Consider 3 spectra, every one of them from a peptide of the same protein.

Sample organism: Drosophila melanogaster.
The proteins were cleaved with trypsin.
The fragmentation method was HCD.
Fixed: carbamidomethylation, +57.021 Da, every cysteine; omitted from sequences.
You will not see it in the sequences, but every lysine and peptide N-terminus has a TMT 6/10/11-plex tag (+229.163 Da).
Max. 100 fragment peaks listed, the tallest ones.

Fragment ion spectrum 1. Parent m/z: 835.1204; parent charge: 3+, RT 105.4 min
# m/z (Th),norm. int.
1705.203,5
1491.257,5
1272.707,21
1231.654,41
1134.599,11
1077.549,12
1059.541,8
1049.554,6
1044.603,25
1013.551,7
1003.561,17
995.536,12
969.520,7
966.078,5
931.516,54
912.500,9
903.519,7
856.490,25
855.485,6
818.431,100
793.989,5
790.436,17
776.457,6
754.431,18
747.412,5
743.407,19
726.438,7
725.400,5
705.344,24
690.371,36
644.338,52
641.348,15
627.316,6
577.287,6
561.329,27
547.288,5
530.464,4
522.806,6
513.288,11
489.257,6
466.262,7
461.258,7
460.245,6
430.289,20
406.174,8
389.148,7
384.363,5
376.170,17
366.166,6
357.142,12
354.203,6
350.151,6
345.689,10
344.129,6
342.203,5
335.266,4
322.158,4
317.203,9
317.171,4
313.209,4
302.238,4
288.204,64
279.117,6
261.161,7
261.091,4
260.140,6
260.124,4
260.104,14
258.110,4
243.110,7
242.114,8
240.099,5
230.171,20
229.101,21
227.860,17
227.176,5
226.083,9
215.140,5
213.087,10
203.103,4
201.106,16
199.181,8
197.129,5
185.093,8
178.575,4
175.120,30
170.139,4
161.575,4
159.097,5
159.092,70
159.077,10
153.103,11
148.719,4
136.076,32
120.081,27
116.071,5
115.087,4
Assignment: SIMEQLLLDPMFIVPGSDIR (0.99)
Peaks accounted for: 120.081 imm F, 175.120 y1, 185.093 int DP-CO, 197.129 int VP, 199.181 int LL-CO, 201.106 int PM-CO, 213.087 int DP, 227.176 int LL, 229.101 int PM, 230.171 cleaved tag, 240.099 int EQ-H2O, 242.114 int PGS, 258.110 int EQ, 261.091 int ME, 261.161 int FI, 279.117 int MF, 288.204 y2, 317.203 b1, 342.203 int LLD, 344.129 int DPM, 357.142 int PGSD, 376.170 int PMF, 389.148 int MEQ, 430.289 b2, 489.257 int PMFI, 547.288 y5, 561.329 b3, 627.316 y6-NH3, 644.338 y6, 690.371 b4, 725.400 y7-H2O, 743.407 y7, 790.436 a5, 818.431 b5, 856.490 y8, 903.519 a6, 931.516 b6, 1003.561 y9, 1044.603 b7, 1134.599 y10, 1231.654 y11, 1272.707 b9

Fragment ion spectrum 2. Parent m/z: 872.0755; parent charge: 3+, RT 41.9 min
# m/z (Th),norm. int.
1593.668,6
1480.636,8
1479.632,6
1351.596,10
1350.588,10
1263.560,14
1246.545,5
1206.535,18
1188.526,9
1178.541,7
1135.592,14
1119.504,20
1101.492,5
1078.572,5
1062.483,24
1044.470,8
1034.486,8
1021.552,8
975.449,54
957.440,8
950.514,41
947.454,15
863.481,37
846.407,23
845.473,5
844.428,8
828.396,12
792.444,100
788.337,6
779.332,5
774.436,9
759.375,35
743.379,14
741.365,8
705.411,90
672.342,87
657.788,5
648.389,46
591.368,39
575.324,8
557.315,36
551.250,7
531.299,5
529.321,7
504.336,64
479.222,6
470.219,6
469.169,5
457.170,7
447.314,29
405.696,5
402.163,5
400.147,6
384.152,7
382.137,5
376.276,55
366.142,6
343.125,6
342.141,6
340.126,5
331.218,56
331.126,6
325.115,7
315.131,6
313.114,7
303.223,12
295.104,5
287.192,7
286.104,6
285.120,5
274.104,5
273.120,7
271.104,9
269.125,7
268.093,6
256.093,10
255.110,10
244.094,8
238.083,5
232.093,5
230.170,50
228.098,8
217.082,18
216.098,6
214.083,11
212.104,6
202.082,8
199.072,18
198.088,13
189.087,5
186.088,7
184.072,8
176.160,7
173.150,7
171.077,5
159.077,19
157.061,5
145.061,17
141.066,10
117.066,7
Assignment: TPEDSSESGSGSEGGASASGGSGAK (0.99)
Peaks accounted for: 117.066 int SG-CO, 141.066 int AS-H2O, 145.061 int SG, 159.077 int AS, 184.072 int GSG-H2O, 186.088 int GGA, 189.087 int SE-CO, 198.088 int GAS-H2O, 199.072 int SE-H2O, 202.082 int GSG, 214.083 int SGS-H2O, 216.098 int GAS, 217.082 int SE, 230.170 cleaved tag, 232.093 int SGS, 244.094 int EGG, 256.093 int ESG-H2O, 273.120 int GGAS, 274.104 int ESG, 303.223 a1, 315.131 int EGGA, 331.126 int GSEG, 331.218 b1, 376.276 y1, 447.314 y2, 504.336 y3, 529.321 a3, 557.315 b3, 591.368 y4, 648.389 y5, 672.342 b4, 705.411 y6, 741.365 b5-H2O, 759.375 b5, 774.436 y7-H2O, 792.444 y7, 828.396 b6-H2O, 845.473 y8-H2O, 846.407 b6, 863.481 y8, 947.454 a7, 950.514 y9, 957.440 b7-H2O, 975.449 b7, 1021.552 y10, 1034.486 a8, 1044.470 b8-H2O, 1062.483 b8, 1078.572 y11, 1101.492 b9-H2O, 1119.504 b9, 1135.592 y12, 1178.541 a10, 1188.526 b10-H2O, 1206.535 b10, 1263.560 b11, 1350.588 b12, 1351.596 b12 iso1, 1479.632 b13, 1480.636 b13 iso1, 1593.668 b15

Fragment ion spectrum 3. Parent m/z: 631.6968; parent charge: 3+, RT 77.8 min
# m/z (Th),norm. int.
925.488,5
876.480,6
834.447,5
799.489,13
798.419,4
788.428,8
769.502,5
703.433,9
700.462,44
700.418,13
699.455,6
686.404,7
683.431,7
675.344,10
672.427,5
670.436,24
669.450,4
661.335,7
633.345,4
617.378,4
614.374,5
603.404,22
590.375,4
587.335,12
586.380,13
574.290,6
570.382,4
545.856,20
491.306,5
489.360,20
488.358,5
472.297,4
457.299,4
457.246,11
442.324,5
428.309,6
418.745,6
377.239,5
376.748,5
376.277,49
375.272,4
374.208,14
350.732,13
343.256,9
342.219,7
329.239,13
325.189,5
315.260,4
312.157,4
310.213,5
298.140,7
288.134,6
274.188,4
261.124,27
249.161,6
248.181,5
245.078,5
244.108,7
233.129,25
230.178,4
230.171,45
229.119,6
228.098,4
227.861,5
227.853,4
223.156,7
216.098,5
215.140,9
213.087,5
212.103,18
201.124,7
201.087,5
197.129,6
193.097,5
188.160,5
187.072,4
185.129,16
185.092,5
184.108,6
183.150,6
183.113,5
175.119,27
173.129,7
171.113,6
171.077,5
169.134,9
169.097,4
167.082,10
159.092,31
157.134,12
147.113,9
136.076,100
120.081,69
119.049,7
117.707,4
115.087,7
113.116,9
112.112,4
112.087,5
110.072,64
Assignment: AQTGIVFLDEVDK (0.99)
Peaks accounted for: 120.081 imm F, 230.171 cleaved tag, 376.277 y1, 491.306 y2, 587.335 b4, 590.375 y3, 672.427 a5, 700.418 b5, 788.428 y12-NH3++, 799.489 b6, 834.447 y5

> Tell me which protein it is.
Caseinolytic protease chaperone subunit, isoform C (ClpX, A0A0B4LID7).

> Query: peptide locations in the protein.
TPEDSSESGSGSEGGASASGGSGAK (84-108), AQTGIVFLDEVDK (391-403), SIMEQLLLDPMFIVPGSDIR (601-620).

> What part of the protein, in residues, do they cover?
A total of 58 of 679 residues (9%).